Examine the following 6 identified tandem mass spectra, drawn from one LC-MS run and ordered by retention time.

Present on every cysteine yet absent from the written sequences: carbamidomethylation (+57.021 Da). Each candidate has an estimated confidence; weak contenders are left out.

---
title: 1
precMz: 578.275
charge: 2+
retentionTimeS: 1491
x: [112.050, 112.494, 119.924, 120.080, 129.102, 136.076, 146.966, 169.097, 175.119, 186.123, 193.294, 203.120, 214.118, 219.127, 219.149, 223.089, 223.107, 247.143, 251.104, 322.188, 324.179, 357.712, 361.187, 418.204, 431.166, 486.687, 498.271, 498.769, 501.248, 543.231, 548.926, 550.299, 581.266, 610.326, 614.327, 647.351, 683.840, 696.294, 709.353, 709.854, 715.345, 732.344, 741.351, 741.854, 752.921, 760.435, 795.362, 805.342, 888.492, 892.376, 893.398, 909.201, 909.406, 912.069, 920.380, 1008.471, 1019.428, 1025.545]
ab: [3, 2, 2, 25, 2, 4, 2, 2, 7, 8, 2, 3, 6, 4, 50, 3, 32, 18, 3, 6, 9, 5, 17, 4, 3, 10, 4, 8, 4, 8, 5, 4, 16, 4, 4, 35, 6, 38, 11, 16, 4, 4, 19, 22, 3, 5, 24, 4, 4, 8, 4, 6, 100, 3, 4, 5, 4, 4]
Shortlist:
1. FVNVDYQDR | 99%
Mods: none | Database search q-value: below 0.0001 | Taxon: Ferrimicrobium acidiphilum
Labelled peaks:
120.080 → immonium F
136.076 → immonium Y
175.119 → y1
186.123 → internal-VN-CO
214.118 → internal-VN
219.149 → a2
247.143 → b2
361.187 → b3
418.204 → y3
581.266 → y4
696.294 → y5
795.362 → y6
892.376 → y7-NH3
909.406 → y7
1008.471 → y8
Looks chimeric with: SYDM[Oxidation]GHHQLPVEFR, charge 3, m/z 577.93; its peaks: b2 251.104, y2 322.188, y4 550.299, y5 647.351, y6 760.435, y7 888.492, y8 1025.545

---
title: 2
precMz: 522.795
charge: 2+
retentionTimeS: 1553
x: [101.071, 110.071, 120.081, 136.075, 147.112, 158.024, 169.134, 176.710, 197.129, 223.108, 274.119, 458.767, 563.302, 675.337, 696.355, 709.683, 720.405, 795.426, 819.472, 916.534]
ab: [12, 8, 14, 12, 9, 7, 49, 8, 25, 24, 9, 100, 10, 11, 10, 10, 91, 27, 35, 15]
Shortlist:
1. GAPVFNQIAK | 90%
Mods: none | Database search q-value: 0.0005 | Taxon: Ferrimicrobium acidiphilum
Labelled peaks:
101.071 → a2
120.081 → immonium F
147.112 → y1
169.134 → internal-PV-CO
197.129 → internal-PV
458.767 → y8²⁺
696.355 → b7-H2O
720.405 → y6
819.472 → y7
916.534 → y8

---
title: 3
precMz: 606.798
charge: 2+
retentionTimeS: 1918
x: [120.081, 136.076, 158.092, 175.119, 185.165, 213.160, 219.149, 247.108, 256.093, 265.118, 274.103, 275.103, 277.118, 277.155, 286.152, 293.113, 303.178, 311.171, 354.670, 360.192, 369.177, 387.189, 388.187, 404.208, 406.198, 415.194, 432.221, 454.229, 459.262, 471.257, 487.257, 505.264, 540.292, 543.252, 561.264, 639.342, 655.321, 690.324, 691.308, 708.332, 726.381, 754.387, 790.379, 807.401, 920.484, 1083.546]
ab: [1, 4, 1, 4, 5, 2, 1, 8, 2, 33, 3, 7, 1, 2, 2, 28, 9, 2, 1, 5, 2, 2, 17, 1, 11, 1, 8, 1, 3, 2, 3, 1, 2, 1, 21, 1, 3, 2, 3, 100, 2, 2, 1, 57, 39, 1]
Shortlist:
1. EYLVFEEQR | 99%
Mods: none | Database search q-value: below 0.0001 | Taxon: Ferrimicrobium acidiphilum
Labelled peaks:
120.081 → immonium F
136.076 → immonium Y
158.092 → y1-NH3
175.119 → y1
185.165 → internal-LV-CO
213.160 → internal-LV
265.118 → a2
275.103 → b2-H2O
277.118 → internal-FE
277.155 → internal-YL
286.152 → y2-NH3
293.113 → b2
303.178 → y2
354.670 → y5²⁺
388.187 → b3-H2O
404.208 → y6²⁺
406.198 → b3
415.194 → y3-NH3
432.221 → y3
487.257 → b4-H2O
505.264 → b4
543.252 → y4-H2O
561.264 → y4
690.324 → y5-H2O
691.308 → y5-NH3
708.332 → y5
790.379 → y6-NH3
807.401 → y6
920.484 → y7
1083.546 → y8

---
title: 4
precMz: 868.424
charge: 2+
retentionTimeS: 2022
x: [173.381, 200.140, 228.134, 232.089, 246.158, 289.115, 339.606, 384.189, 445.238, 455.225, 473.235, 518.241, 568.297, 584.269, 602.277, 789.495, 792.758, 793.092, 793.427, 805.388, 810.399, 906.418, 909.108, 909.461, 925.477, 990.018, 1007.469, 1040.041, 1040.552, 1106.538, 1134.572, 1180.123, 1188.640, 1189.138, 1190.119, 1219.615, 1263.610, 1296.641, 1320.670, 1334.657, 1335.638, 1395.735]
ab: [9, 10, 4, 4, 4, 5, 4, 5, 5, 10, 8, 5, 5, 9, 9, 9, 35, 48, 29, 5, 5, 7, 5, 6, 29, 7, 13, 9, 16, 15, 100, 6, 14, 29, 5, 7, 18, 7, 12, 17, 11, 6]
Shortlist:
1. SGGSLAEPGAVSWQFSR | 90%
Mods: none | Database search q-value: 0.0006 | Taxon: Ferrimicrobium acidiphilum
Labelled peaks:
228.134 → internal-GAV
289.115 → b4
384.189 → b5-H2O
445.238 → a6
455.225 → b6-H2O
473.235 → b6
584.269 → b7-H2O
602.277 → b7
810.399 → y6
909.461 → y7
1134.572 → y10
1263.610 → y11
1334.657 → y12
Looks chimeric with: GMDITIVTTAESDAQGK, charge 2, m/z 868.92; its peaks: y9 906.418, y10 1007.469, y11 1106.538, y12 1219.615, y13 1320.670

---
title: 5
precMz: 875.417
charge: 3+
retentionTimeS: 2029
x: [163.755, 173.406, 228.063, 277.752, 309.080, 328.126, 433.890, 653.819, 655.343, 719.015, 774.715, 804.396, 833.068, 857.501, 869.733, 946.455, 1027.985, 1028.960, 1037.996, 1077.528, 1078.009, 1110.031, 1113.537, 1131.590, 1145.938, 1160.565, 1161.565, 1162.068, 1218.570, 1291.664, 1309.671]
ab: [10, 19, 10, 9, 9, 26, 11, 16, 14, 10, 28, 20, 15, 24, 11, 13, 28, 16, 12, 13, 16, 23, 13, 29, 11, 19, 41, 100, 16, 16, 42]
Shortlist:
1. GASSPAVYFHSVDDREEFAAALER | 90%
Mods: none | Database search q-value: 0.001 | Taxon: Ferrimicrobium acidiphilum
Labelled peaks:
653.819 → y11²⁺
804.396 → y14²⁺
869.733 → p-NH3³⁺
946.455 → y16²⁺
1027.985 → y17²⁺
1077.528 → y18²⁺
1161.565 → y20²⁺
1162.068 → y20²⁺ iso1

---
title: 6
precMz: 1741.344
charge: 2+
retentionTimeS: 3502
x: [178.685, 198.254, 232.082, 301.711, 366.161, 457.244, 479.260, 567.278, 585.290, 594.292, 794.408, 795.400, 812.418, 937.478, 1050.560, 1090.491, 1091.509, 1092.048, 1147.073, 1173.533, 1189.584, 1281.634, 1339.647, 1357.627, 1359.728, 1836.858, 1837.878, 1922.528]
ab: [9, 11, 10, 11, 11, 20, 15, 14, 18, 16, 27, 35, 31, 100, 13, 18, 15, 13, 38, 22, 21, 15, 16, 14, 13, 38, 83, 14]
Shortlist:
1. ENDLLNLYDVPPYVPNTQDSGSIPFVDFANK | 90%
Mods: none | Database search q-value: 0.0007 | Taxon: Ferrimicrobium acidiphilum
Labelled peaks:
457.244 → internal-VPPY
479.260 → y4
567.278 → b5-H2O
585.290 → b5
594.292 → y5
794.408 → b7-H2O
795.400 → b7-NH3
812.418 → b7
937.478 → y8
1050.560 → y9
1090.491 → b9
1147.073 → y21²⁺
1189.584 → b10
1281.634 → y12
1836.858 → y17

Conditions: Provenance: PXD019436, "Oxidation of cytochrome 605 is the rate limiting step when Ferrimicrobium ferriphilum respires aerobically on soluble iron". This sample is of Ferrimicrobium acidiphilum DSM 19497 origin. Sample details: strain: DSM 19497; material: cells. Proteins were cut into peptides with trypsin. MS/MS on Orbitrap Fusion, fragmentation by HCD.